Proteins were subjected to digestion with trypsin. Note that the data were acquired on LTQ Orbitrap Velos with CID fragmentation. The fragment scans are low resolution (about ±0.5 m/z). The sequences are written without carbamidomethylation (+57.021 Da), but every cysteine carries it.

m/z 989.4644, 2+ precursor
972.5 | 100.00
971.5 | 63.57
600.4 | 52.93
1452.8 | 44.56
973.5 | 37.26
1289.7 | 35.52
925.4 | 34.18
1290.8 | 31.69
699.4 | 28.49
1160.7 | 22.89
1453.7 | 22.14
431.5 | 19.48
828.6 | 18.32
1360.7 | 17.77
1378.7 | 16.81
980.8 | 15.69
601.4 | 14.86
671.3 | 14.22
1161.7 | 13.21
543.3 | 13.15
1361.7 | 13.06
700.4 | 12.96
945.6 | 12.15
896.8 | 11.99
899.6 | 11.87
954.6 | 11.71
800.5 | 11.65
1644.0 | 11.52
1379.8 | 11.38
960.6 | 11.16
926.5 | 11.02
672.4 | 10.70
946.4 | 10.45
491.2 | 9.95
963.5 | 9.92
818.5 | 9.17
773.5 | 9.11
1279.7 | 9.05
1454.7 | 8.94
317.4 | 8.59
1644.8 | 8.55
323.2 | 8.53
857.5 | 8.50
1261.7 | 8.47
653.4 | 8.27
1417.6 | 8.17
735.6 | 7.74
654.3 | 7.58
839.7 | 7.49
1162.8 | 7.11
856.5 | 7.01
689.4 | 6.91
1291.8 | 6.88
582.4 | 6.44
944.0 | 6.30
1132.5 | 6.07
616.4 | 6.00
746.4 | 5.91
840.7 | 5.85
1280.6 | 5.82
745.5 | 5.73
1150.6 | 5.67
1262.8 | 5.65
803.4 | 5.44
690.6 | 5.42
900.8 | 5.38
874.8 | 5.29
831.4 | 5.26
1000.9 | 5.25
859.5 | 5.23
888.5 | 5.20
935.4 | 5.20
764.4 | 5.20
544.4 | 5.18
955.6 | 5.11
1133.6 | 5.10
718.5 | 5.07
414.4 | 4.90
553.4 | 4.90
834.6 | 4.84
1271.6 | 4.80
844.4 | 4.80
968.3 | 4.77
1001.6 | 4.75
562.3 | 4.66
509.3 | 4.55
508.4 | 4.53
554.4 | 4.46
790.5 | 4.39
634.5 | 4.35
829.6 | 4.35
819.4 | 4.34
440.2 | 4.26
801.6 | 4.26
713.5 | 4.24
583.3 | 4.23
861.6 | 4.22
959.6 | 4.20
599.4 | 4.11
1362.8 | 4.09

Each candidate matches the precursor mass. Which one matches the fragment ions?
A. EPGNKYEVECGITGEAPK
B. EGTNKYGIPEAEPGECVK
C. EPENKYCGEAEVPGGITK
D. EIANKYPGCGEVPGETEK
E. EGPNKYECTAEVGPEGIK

EGPNKYECTAEVGPEGIK, option E. The matched b and y ions number 7 for A, 8 for B, 7 for C, 6 for D and 21 for E.

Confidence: 99%
Peak annotations: 317.4 y3; 508.4 b5-H2O; 509.3 b5-NH3; 543.3 y5; 544.4 y5+i; 582.4 y6-H2O; 600.4 y6; 601.4 y6+i; 671.3 b6-H2O; 689.4 b6; 699.4 y7; 700.4 y7+i; 790.5 a7; 800.5 b7-H2O; 818.5 b7; 819.4 b7+i; 828.6 y8; 829.6 y8+i; 896.8 y16²⁺; 899.6 y9; 925.4 y17²⁺; 960.6 b8-H2O; 980.8 precursor-H2O²⁺; 1132.5 b10-H2O; 1150.6 b10; 1160.7 y11; 1161.7 y11+i; 1261.7 b11-H2O; 1262.8 b11-H2O+i; 1271.6 y12-H2O; 1279.7 b11; 1280.6 b11+i; 1289.7 y12; 1290.8 y12+i; 1360.7 b12-H2O; 1361.7 b12-H2O+i; 1378.7 b12; 1379.8 b12+i; 1417.6 b13-H2O; 1452.8 y13; 1453.7 y13+i